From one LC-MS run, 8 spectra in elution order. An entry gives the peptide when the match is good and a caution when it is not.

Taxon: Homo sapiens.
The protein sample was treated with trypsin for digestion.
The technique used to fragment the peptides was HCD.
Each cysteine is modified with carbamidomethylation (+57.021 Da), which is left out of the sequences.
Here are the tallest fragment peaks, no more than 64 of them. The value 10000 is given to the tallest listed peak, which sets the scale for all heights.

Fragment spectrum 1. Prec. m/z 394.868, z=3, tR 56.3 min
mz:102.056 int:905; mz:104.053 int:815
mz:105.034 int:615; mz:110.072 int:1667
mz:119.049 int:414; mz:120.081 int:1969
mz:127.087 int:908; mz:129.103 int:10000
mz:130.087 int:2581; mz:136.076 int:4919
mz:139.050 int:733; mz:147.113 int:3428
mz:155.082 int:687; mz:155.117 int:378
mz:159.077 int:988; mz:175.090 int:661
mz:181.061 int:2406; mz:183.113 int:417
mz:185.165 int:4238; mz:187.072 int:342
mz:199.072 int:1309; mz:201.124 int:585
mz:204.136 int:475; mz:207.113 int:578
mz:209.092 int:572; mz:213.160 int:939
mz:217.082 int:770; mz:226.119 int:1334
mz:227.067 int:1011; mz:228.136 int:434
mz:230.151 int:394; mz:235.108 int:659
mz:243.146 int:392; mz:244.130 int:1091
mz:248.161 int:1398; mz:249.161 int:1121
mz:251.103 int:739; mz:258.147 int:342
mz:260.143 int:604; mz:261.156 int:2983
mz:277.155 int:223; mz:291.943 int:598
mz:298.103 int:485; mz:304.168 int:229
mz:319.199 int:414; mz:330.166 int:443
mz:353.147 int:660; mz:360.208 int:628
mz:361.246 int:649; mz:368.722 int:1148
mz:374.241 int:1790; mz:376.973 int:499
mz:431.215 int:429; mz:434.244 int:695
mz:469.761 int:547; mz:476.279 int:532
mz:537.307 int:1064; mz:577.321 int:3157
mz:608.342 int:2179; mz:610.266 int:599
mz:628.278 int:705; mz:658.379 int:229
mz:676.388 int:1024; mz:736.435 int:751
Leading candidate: EDAMKAYINK
Est. probability: 0.99
Molecular formula: C51H83N13O17S
Monoisotopic mass: 1181.5751 Da
Intensity explained: 51%
From protein: Acyl-CoA-binding protein (DBI, P07108)
Taxon: Homo sapiens
Residues whose order the peaks leave open: E1-D2
Fragment matches: 102.056 a1, 104.053 M immonium, 129.103 y1-H2O, 130.087 y1-NH3, 136.076 Y immonium, 147.113 y1, 217.082 a2, 227.067 b2-H2O, 243.146 y2-H2O, 244.130 y2-NH3, 261.156 y2, 298.103 b3-H2O, 360.208 y6-NH3²⁺, 368.722 y6²⁺, 374.241 y3, 434.244 y7²⁺, 469.761 y8²⁺, 537.307 y4, 608.342 y5, 628.278 b6-H2O, 736.435 y6

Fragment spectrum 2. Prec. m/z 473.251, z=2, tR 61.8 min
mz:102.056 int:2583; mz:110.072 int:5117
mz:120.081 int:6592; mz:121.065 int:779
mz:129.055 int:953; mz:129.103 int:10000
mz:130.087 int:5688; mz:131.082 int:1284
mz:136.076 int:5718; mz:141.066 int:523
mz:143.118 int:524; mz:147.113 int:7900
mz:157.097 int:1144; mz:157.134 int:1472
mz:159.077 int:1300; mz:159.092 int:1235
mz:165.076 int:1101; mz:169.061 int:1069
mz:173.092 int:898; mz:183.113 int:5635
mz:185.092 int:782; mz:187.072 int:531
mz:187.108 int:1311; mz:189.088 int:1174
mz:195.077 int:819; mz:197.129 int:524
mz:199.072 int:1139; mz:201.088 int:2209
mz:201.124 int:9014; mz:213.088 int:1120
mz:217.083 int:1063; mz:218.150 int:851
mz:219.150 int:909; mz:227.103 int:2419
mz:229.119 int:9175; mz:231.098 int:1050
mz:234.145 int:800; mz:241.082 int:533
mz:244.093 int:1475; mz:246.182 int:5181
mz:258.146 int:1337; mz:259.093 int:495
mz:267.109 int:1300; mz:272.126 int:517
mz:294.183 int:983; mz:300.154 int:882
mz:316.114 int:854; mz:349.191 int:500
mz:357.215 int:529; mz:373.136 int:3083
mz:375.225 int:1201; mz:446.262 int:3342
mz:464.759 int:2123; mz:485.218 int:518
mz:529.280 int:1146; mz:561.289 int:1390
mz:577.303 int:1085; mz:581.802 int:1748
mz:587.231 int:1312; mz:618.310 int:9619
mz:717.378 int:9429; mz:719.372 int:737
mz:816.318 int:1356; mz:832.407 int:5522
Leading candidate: LDVGN(deam)AEVK
Est. probability: 0.99
Molecular formula: C40H68N10O16
Monoisotopic mass: 944.4815 Da
Intensity explained: 60%
From protein: B-cell receptor-associated protein 31 (BCAP31, P51572)
Taxon: Homo sapiens
Residues whose order the peaks leave open: none
Fragment matches: 102.056 E immonium, 129.103 y1-H2O, 130.087 y1-NH3, 147.113 y1, 157.097 int. VG, 159.077 int. N(deam)A-CO, 173.092 int. AE-CO, 187.072 int. N(deam)A, 201.088 int. AE, 201.124 a2, 229.119 b2, 244.093 int. GN(deam)A, 246.182 y2, 272.126 int. DVG, 300.154 int. AEV, 316.114 int. N(deam)AE, 357.215 y3-H2O, 373.136 int. GN(deam)AE, 375.225 y3, 446.262 y4, 561.289 y5, 618.310 y6, 717.378 y7, 832.407 y8

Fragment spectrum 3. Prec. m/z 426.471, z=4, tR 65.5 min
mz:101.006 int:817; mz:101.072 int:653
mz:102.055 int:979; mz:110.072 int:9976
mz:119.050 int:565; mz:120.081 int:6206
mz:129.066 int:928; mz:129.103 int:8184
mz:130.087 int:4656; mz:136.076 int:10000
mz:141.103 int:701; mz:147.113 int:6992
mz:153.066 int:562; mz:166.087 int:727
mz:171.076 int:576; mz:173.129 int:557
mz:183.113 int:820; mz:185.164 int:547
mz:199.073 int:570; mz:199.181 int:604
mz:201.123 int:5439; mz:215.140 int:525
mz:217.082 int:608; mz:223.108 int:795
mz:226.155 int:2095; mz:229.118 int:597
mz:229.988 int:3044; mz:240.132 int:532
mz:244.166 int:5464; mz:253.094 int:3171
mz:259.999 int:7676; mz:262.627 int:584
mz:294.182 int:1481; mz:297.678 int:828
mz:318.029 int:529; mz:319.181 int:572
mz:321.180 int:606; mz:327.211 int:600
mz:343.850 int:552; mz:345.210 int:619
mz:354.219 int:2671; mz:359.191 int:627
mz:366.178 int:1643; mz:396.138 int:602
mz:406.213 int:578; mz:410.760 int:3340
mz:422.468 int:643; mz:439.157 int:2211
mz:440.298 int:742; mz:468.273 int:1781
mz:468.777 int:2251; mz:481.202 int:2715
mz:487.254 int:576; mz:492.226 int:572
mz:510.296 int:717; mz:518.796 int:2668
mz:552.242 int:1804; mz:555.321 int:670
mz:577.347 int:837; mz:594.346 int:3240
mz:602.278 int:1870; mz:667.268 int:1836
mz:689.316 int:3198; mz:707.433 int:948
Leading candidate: DLHDAN(deam)TDLIGRHPK
Est. probability: 0.98
Molecular formula: C72H115N23O25
Monoisotopic mass: 1701.8434 Da
Intensity explained: 57%
From protein: Monocarboxylate transporter 1 (SLC16A1, P53985)
Taxon: Homo sapiens
Residues whose order the peaks leave open: D1-L2, G11-H13
Fragment matches: 110.072 H immonium, 129.103 y1-H2O, 130.087 y1-NH3, 147.113 y1, 199.073 int. N(deam)T-H2O, 201.123 a2, 217.082 int. N(deam)T, 226.155 y2-H2O, 229.118 b2, 244.166 y2, 253.094 int. HD, 297.678 y5²⁺, 354.219 y6²⁺, 366.178 b3, 410.760 y7²⁺, 439.157 int. HDAN(deam), 440.298 int. LIGR, 468.273 y8²⁺, 481.202 b4, 518.796 y9²⁺, 552.242 b5, 594.346 y5, 667.268 b6, 707.433 y6

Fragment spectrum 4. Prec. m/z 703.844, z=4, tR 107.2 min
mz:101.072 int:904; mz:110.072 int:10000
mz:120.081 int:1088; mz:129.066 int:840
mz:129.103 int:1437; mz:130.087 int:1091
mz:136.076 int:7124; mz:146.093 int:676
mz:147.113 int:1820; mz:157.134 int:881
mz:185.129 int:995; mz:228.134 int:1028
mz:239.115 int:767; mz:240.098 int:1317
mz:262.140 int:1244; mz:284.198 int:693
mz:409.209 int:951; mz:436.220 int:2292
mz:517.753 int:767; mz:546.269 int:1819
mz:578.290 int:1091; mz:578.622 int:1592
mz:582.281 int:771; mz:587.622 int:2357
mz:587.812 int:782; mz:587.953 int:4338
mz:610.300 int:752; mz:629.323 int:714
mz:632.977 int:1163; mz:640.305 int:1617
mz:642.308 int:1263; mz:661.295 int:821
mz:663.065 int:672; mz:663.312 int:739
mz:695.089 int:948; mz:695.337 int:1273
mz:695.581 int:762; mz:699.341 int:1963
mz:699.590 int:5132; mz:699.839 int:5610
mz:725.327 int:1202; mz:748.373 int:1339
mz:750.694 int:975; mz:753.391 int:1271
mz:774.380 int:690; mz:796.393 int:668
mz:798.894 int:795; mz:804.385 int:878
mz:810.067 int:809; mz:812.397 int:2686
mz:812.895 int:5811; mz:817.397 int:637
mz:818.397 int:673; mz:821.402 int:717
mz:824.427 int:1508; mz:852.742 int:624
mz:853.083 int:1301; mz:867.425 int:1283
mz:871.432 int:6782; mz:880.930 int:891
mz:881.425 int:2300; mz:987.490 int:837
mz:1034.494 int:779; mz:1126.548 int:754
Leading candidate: QQESLARHLQTYGEHYPLDHFDK
Est. probability: 0.90
Molecular formula: C125H182N36O39
Monoisotopic mass: 2811.3365 Da
Intensity explained: 69%
From protein: 2-oxoisovalerate dehydrogenase subunit alpha, mitochondrial (BCKDHA, P12694)
Taxon: Homo sapiens
Residues whose order the peaks leave open: E3-E14
Fragment matches: 101.072 a1, 110.072 H immonium, 120.081 F immonium, 129.103 y1-H2O, 130.087 y1-NH3, 136.076 Y immonium, 147.113 y1, 157.134 int. LA-CO, 185.129 int. LA, 239.115 b2-H2O, 240.098 b2-NH3, 262.140 y2, 409.209 y3, 436.220 y7²⁺, 517.753 y8²⁺, 546.269 y4, 610.300 int. PLDHF, 661.295 y5, 699.341 p-H2O⁴⁺, 699.590 p-NH3⁴⁺, 699.839 p-NH3⁴⁺ isotope, 725.327 int. PLDHFD, 748.373 b13-NH3²⁺, 774.380 y6, 796.393 b7-NH3, 812.397 b14-H2O²⁺, 812.895 b14-NH3²⁺, 821.402 b14²⁺, 852.742 y21³⁺, 853.083 y21³⁺ isotope, 871.432 y7, 880.930 b15-H2O²⁺, 881.425 b15-NH3²⁺, 1034.494 y8

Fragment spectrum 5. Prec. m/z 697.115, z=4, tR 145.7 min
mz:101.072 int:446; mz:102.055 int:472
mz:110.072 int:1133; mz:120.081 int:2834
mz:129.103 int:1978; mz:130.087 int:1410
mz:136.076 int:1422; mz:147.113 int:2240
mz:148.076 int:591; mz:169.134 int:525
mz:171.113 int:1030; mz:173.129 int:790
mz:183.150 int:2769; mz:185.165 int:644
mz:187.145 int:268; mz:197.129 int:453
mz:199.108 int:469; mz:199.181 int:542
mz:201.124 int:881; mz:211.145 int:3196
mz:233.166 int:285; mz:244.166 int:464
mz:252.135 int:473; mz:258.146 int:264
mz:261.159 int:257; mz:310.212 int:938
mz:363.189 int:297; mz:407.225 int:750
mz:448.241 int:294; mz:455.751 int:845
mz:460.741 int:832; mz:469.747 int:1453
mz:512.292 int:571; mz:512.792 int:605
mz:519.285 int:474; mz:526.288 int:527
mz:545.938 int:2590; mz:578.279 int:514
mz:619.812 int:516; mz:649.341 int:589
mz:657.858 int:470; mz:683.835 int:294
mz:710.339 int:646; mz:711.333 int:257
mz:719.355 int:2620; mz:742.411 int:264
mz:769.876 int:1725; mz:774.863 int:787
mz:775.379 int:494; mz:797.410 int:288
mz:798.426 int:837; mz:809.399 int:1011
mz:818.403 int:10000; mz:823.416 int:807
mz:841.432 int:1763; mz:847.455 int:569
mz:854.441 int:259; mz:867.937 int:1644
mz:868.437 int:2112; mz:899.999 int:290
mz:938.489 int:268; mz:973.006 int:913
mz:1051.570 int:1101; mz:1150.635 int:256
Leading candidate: (carb)-FGKHGGTIPIVPTAEFQDRISGASEK
Est. probability: 0.90
Molecular formula: C123H193N35O39
Monoisotopic mass: 2784.4195 Da
Intensity explained: 79%
From protein: Glutamate dehydrogenase 1, mitochondrial (GLUD1, P00367)
Taxon: Homo sapiens
Residues whose order the peaks leave open: F1-I8, E15-I20, S21-A23, S24-E25
Fragment matches: 101.072 Q immonium, 102.055 E immonium, 110.072 H immonium, 120.081 F immonium, 129.103 y1-H2O, 130.087 y1-NH3, 147.113 y1, 169.134 int. VP-CO, 171.113 int. PT-CO, 173.129 int. IS-CO, 183.150 int. IP-CO, 197.129 int. VP, 199.108 int. PT, 201.124 int. IS, 211.145 int. IP, 258.146 y2-H2O, 310.212 int. PIV, 363.189 y3, 460.741 b9-H2O²⁺, 469.747 b9²⁺, 526.288 b10²⁺, 545.938 y15³⁺, 578.279 y6, 683.835 y12²⁺, 710.339 b7-H2O, 719.355 y13²⁺, 769.876 y14²⁺, 809.399 y15-H2O²⁺, 818.403 y15²⁺, 823.416 b8-H2O, 841.432 b8, 867.937 y16²⁺, 868.437 y16²⁺ isotope, 938.489 b9, 973.006 y18²⁺, 1051.570 b10, 1150.635 b11

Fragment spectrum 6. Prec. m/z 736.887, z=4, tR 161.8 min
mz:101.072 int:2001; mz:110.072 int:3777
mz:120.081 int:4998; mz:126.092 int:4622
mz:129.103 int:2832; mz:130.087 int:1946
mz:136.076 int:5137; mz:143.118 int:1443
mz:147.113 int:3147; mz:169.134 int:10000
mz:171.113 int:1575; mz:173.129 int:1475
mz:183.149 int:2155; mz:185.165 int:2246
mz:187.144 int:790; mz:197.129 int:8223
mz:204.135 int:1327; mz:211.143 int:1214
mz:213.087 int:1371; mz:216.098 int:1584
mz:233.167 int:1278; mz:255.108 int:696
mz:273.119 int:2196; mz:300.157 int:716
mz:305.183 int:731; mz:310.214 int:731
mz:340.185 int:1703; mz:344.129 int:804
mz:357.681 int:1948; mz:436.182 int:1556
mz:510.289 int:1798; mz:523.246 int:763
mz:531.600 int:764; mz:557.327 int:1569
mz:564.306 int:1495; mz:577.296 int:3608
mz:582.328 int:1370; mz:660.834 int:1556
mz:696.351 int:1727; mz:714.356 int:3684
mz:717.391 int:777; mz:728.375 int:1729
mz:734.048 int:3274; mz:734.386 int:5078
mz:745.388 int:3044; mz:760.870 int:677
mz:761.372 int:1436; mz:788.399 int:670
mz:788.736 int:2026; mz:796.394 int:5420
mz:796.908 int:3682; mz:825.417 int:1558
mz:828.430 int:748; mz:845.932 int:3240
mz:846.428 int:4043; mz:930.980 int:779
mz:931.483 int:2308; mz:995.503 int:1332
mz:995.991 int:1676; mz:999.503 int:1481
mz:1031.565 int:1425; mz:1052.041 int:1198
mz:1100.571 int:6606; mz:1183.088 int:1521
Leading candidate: PVIGSQYPLEK(ac)VAEAHENIIHGSGATGK
Est. probability: 0.99
Molecular formula: C130H206N36O42
Monoisotopic mass: 2943.5090 Da
Intensity explained: 78%
From protein: Quinone oxidoreductase (CRYZ, Q08257)
Taxon: Homo sapiens
Residues whose order the peaks leave open: P1-V2, G4-Q6, H16-I20, G22-A25
Fragment matches: 101.072 Q immonium, 110.072 H immonium, 126.092 K(ac)-NH3 immonium, 129.103 y1-H2O, 130.087 y1-NH3, 136.076 Y immonium, 143.118 K(ac) immonium, 147.113 y1, 169.134 a2, 171.113 int. IG, 183.149 int. PL-CO, 197.129 b2, 204.135 y2, 211.143 int. PL, 216.098 int. SQ, 255.108 int. GSQ-H2O, 273.119 int. GSQ, 300.157 int. EK(ac), 305.183 y3, 310.214 b3, 340.185 int. PLE, 357.681 y8²⁺, 436.182 int. GSQY, 510.289 int. PLEK(ac), 564.306 b6-H2O, 577.296 y7, 582.328 b6, 660.834 y13²⁺, 696.351 y14²⁺, 714.356 y8, 717.391 a7, 728.375 b7-NH3, 734.048 y21³⁺, 734.386 y21³⁺ isotope, 745.388 b7, 760.870 y15²⁺, 788.399 y22³⁺, 796.394 y16²⁺, 825.417 b8-NH3, 845.932 y17²⁺, 846.428 y17²⁺ isotope, 930.980 y18²⁺, 995.503 y19²⁺, 1052.041 y20²⁺, 1100.571 y21²⁺

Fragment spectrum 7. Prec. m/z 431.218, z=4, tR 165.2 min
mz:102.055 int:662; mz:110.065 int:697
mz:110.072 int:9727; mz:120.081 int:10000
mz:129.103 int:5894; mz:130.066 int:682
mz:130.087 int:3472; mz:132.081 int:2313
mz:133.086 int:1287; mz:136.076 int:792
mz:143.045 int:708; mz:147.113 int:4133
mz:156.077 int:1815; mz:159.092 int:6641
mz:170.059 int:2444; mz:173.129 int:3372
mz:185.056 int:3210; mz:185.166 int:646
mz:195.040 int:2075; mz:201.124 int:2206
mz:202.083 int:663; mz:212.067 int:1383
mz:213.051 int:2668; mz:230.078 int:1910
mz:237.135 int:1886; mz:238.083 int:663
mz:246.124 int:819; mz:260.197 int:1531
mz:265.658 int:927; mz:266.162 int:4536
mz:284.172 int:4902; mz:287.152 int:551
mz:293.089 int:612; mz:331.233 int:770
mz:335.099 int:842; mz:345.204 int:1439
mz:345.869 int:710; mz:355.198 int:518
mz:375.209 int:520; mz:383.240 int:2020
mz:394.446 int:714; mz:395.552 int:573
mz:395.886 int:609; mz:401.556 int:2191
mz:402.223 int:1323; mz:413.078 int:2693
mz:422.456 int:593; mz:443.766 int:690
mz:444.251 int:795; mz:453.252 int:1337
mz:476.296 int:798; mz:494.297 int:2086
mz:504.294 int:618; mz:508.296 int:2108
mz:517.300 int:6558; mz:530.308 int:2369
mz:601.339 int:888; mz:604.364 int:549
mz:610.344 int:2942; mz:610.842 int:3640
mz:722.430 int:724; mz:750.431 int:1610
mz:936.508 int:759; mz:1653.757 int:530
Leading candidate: DNEGSWFRSLFVHK
Est. probability: 0.99
Molecular formula: C79H112N22O22
Monoisotopic mass: 1720.8322 Da
Intensity explained: 68%
From protein: Protein NipSnap homolog 1 (NIPSNAP1, Q9BPW8)
Taxon: Homo sapiens
Residues whose order the peaks leave open: D1-N2, E3-S5, R8-L10
Fragment matches: 102.055 E immonium, 110.072 H immonium, 120.081 F immonium, 129.103 y1-H2O, 130.087 y1-NH3, 147.113 y1, 159.092 W immonium, 173.129 int. SL-CO, 201.124 int. SL, 202.083 a2, 212.067 b2-H2O, 213.051 b2-NH3, 230.078 b2, 237.135 int. VH, 265.658 y4²⁺, 266.162 y2-H2O, 284.172 y2, 345.204 y8³⁺, 383.240 y3, 443.766 y7²⁺, 504.294 int. FRSL, 508.296 y8-H2O²⁺, 517.300 y8²⁺, 530.308 y4, 601.339 y9-H2O²⁺, 610.344 y9²⁺, 610.842 y9²⁺ isotope

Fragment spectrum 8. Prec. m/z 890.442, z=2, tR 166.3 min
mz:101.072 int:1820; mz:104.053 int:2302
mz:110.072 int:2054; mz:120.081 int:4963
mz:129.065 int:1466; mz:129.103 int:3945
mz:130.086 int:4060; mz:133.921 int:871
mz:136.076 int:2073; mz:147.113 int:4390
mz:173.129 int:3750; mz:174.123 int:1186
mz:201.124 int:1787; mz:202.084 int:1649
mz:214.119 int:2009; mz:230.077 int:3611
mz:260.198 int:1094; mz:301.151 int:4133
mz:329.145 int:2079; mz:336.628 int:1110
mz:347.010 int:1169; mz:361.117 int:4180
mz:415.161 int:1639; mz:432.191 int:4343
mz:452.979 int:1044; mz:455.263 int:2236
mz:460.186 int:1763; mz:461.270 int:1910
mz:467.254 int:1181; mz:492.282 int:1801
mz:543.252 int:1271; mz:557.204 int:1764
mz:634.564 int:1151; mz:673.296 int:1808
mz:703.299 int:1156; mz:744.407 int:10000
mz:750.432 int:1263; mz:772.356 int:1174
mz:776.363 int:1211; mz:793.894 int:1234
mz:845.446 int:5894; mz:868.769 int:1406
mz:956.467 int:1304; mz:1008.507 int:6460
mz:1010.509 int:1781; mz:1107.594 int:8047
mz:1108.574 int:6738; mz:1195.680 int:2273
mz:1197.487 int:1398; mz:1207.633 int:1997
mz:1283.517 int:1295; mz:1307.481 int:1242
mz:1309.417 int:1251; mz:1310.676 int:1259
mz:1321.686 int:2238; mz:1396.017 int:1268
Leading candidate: MN(deam)NVNVVYTPWSNLK
Est. probability: 0.65
Lower-ranked matches: MNN(deam)VNVVYTPWSNLK (confidence 0.35)
Localization is not certain.
From protein: Coiled-coil domain-containing protein 25 (CCDC25, Q86WR0)
Taxon: Homo sapiens
Fragment matches, taking the likeliest candidate: 104.053 M immonium, 129.103 y1-H2O, 130.086 y1-NH3, 136.076 Y immonium, 147.113 y1, 202.084 int. SN, 214.119 int. NV, 230.077 int. N(deam)N, 260.198 y2, 329.145 int. N(deam)NV, 361.117 b3, 432.191 a4, 460.186 b4, 461.270 y4, 557.204 b5-NH3, 673.296 b6, 744.407 y6, 772.356 b7, 845.446 y7, 1008.507 y8, 1107.594 y9